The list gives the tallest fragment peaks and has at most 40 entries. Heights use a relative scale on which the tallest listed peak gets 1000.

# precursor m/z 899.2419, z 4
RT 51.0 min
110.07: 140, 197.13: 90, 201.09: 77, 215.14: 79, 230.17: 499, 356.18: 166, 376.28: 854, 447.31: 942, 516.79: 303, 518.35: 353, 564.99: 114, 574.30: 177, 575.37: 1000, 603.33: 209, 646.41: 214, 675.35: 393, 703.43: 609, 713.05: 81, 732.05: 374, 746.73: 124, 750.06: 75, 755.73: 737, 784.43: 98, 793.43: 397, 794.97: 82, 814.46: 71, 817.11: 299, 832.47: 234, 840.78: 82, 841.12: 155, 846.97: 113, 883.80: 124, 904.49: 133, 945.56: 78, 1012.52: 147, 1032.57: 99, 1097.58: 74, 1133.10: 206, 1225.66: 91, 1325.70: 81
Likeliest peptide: [TMT6plex]-NK[TMT6plex]SEDSTK[TMT6plex]DDTDLGALAAEIEGAGAAK[TMT6plex]
Probability correct: 0.99
Precursor error: +3.9 ppm
Share of listed intensity explained: 88%
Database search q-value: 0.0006
Measured neutral mass: 3592.938 Da
Residues the ladder does not order: N1-D5, S6-D9, T11-D12
Annotation:
m/z 201.09: int. AE
m/z 230.17: cleaved tag
m/z 376.28: y1
m/z 447.31: y2
m/z 516.79: b5^2+
m/z 518.35: y3
m/z 564.99: b9^3+
m/z 575.37: y4
m/z 603.33: b10^3+
m/z 646.41: y5
m/z 675.35: b12^3+
m/z 703.43: y6
m/z 713.05: b13^3+
m/z 732.05: b14^3+
m/z 755.73: b15^3+
m/z 793.43: b16^3+
m/z 814.46: y7-18
m/z 817.11: b17^3+
m/z 832.47: y7
m/z 840.78: b18^3+
m/z 841.12: b18^3+ 13C
m/z 846.97: b9^2+
m/z 883.80: b19^3+
m/z 904.49: b10^2+
m/z 945.56: y8
m/z 1012.52: b12^2+
m/z 1032.57: b5
m/z 1097.58: b14^2+
m/z 1133.10: b15^2+

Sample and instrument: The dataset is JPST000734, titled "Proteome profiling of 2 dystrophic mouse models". The sample originates from Mus musculus. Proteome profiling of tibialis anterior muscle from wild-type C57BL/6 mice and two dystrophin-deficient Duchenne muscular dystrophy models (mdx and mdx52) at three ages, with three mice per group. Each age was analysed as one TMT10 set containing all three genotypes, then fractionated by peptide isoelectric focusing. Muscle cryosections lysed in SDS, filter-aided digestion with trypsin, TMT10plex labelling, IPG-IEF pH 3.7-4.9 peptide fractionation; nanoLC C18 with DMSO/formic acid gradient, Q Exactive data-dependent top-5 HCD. Sample details: strain: C57BL/6 background; material: tibialis anterior muscle; health: mixed: healthy and Duchenne muscular dystrophy models; multiplexed genotypes: wild type, mdx, mdx52 (3 mice each); fraction: IEF fraction 27. The digest was prepared with trypsin. Data were collected with HCD fragmentation on Q Exactive.